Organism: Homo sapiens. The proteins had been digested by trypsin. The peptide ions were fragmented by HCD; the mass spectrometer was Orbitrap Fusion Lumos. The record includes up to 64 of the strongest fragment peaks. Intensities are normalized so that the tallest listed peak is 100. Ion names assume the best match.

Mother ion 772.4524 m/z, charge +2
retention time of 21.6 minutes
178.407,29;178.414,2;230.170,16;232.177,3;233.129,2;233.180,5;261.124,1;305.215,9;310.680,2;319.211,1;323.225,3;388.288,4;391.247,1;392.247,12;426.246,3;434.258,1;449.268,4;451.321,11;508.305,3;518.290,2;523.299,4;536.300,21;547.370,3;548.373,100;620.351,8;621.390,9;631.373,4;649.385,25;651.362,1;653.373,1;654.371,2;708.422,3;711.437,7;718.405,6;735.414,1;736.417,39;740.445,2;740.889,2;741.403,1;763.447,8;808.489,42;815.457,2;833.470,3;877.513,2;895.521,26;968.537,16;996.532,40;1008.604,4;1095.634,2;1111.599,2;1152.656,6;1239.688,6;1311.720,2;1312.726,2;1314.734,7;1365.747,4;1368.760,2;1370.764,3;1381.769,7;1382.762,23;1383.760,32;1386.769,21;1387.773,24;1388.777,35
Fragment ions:
* 451.321 = y1
* 548.373 = y2
* 711.437 = y3
* 808.489 = y4
* 895.521 = y5
* 1008.604 = y6
* 1095.634 = y7
* 1152.656 = y8
* 392.247 = b1
* 449.268 = b2
* 536.300 = b3
* 649.385 = b4
* 736.417 = b5
* 833.470 = b6
* 996.532 = b7
* 877.513 = y5-H2O
* 518.290 = b3-H2O
* 631.373 = b4-H2O
* 718.405 = b5-H2O
* 815.457 = b6-H2O
* 508.305 = a3
* 621.390 = a4
* 708.422 = a5
* 968.537 = a7
* 763.447 = parent-H2O²⁺
* 233.129 = int. PY-CO
* 261.124 = int. PY
* 305.215 = tag ion
Candidates: {"[+304.2071]-SGSISPYPK[+304.2071]": "99%"}
Chemical formula: C58[13C]14H116N12[15N]4O20
Calculated monoisotopic mass: 1542.8903 Da
Matched intensity: 61%
Protein match: Serine/arginine repetitive matrix protein 2 (SRRM2, Q9UQ35)
Location: 990-998
Neutral mass: 1542.890 Da
Termini: one end was not made by the enzyme
Order taken from the database: none